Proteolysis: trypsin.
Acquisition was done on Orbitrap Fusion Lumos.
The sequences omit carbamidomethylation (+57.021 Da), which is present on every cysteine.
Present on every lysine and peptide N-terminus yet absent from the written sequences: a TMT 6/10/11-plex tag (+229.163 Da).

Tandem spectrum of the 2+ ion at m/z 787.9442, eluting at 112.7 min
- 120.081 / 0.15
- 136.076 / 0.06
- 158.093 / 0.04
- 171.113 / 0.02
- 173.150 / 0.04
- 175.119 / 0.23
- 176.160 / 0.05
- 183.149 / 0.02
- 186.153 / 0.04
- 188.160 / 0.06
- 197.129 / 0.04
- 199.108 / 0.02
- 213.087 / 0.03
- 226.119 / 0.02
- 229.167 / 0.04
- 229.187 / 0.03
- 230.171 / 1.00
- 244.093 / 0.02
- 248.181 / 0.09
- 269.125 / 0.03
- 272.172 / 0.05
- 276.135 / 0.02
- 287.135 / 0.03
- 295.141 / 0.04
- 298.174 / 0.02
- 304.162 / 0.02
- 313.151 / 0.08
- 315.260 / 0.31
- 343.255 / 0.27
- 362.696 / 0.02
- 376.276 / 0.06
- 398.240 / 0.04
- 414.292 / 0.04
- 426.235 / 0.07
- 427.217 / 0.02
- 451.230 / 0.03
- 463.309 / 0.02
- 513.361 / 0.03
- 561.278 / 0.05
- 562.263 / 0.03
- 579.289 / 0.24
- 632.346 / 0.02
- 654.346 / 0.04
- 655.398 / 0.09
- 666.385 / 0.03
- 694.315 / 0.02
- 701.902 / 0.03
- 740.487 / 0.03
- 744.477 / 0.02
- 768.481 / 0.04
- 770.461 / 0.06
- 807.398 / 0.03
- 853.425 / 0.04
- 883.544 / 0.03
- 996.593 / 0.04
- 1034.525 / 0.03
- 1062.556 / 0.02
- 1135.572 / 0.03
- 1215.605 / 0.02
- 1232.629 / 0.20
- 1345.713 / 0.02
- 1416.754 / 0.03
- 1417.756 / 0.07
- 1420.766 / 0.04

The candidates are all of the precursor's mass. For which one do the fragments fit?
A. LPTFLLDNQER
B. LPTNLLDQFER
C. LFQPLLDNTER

Option: B; peptide: LPTNLLDQFER.

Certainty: 0.99
Fragment ions: 175.119 y(1)+ | 304.162 y(2)+ | 451.230 y(3)+ | 579.289 y(4)+ | 694.315 y(5)+ | 807.398 y(6)+ | 1034.525 y(8)+ | 1135.572 y(9)+ | 1232.629 y(10)+ | 343.255 b(1)+ | 655.398 b(4)+ | 768.481 b(5)+ | 996.593 b(7)+ | 158.093 y(1)-NH3+ | 287.135 y(2)-NH3+ | 561.278 y(4)-H2O+ | 562.263 y(4)-NH3+ | 1215.605 y(10)-NH3+ | 315.260 a(1)+ | 513.361 a(3)+ | 740.487 a(5)+ | 171.113 int(PT-CO) | 199.108 int(PT) | 244.093 int(DQ) | 276.135 int(QF) | 295.141 int(PTN-H2O) | 313.151 int(PTN) | 426.235 int(PTNL) | 654.346 int(PTNLLD) | 120.081 F immonium | 230.171 cleaved tag